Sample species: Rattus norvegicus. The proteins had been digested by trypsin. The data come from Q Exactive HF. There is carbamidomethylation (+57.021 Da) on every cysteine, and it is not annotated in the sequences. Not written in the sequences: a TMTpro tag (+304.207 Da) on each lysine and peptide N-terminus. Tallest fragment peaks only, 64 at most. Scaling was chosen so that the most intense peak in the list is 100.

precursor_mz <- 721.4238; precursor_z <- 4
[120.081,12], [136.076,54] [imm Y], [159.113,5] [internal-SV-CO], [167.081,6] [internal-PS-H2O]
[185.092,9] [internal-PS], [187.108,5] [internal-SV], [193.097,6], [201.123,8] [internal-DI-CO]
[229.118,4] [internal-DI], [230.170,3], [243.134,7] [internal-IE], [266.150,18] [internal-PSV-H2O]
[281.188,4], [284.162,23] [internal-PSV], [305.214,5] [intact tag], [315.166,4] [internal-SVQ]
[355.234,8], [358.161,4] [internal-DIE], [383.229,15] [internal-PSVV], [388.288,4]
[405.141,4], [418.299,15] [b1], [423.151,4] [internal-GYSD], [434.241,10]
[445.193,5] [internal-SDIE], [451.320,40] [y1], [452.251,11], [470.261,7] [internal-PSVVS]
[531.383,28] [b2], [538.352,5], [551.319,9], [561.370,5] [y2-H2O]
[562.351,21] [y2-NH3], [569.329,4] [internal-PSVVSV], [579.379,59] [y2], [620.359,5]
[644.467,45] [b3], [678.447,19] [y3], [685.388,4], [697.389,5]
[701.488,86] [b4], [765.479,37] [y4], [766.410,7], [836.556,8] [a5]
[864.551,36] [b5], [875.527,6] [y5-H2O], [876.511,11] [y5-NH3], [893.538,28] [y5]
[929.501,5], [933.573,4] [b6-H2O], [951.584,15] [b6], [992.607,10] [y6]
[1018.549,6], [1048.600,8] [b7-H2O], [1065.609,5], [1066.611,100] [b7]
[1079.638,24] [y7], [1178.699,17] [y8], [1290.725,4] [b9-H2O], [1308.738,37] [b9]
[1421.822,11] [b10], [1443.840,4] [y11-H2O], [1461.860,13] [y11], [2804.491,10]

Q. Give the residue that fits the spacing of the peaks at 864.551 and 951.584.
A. The interval measures 87.033 and matches serine (S), residue mass 87.032.

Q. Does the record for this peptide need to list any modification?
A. No modification to report.

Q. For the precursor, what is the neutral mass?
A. Multiplying (m/z − 1.00728) by 4 gives a neutral mass of 2881.666 Da.

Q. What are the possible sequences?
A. LLLGYSDIEIPSVVSVQSVQK
Reliability: 99%

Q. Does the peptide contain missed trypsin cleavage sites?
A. No site was missed.

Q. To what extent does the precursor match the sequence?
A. Referenced to the computed m/z of 721.4238, the error is 0.0 ppm.

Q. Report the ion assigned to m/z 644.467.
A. The m/z 644.467 peak is b3, meaning the first 3 residues (LLL), charge 1+.

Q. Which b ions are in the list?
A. b1, b2, b3, b4, b5, b6, b7, b9 and b10.